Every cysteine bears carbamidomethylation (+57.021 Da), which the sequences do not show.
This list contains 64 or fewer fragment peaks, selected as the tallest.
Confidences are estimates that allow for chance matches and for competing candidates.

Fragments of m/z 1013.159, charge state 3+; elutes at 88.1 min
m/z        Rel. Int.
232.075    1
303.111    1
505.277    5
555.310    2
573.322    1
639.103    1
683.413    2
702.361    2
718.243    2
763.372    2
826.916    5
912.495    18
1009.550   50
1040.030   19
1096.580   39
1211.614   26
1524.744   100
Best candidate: (+43.01)-GMADQDGLKPTIDKPSEDSPPLEMLGPR, 40% or another sequence or form, 60%
Identified fragments:
1524.744 → y14
1009.550 → y9
1096.580 → y10
1211.614 → y11
1040.030 → y19^2
912.495 → y8
505.277 → y9^2
826.916 → y15^2
555.310 → PTIDK internal
718.243 → b7
702.361 → y6
232.075 → b2
303.111 → b3
573.322 → y5

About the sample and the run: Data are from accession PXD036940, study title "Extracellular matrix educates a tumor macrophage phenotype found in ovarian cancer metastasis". Source species: Homo sapiens. The proteins had been digested by trypsin. Spectrometer: Q Exactive.